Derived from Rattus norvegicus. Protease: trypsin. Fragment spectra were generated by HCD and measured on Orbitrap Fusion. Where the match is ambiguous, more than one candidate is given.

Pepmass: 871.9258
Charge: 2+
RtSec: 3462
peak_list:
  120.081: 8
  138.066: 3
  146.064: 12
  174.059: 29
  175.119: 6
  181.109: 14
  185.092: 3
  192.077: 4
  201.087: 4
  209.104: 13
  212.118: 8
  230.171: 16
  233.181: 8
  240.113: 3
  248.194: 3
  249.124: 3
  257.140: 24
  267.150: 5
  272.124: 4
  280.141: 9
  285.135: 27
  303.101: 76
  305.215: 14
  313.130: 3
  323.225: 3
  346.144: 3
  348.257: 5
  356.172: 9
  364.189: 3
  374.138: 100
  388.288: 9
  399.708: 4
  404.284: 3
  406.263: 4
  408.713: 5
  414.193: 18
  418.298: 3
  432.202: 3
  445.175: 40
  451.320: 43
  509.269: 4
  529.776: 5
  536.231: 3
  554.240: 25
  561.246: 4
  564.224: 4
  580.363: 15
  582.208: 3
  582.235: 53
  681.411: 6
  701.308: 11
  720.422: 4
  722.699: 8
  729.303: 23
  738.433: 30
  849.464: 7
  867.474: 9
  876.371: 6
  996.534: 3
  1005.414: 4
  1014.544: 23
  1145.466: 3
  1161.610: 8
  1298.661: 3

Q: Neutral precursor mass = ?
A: Mass (neutral) 1741.837 Da, computed as (m/z − 1.00728) × 2.

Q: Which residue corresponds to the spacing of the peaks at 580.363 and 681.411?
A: A difference of 101.048 is observed; it matches threonine (T), residue mass 101.048.

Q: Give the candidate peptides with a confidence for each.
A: (ac)-MEAAHFFEGTEK(tmtpro)
Confidence: 99%
Also possible: nothing close

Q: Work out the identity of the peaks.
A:
mz,ion
451.32,y1 +K(tmtpro)
580.36,y2 +E
681.41,y3 +T
738.43,y4 +G
867.47,y5 +E
1014.54,y6 +F
1161.61,y7 +F
1298.66,y8 +H
174.06,b1 +(ac)-M
303.10,b2 +E
374.14,b3 +A
445.18,b4 +A
582.24,b5 +H
729.30,b6 +F
876.37,b7 +F
1005.41,b8 +E
720.42,y4-H2O
849.46,y5-H2O
996.53,y6-H2O
564.22,b5-H2O
1145.47,b10-H2O
146.06,a1
346.14,a3
554.24,a5
701.31,a6
181.11,internal AH-CO
201.09,internal EA
209.10,internal AH
257.14,internal HF-CO
272.12,internal EAA
280.14,internal AAH
285.14,internal HF
356.17,internal AHF
432.20,internal HFF
561.25,internal HFFE
120.08,imm(F)
305.22,whole tag

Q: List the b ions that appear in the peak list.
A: b1, b2, b3, b4, b5, b6, b7 and b8.

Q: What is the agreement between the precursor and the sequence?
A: The m/z should be 871.9226 in theory, so the error is +3.7 ppm.

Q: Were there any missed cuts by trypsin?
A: None present.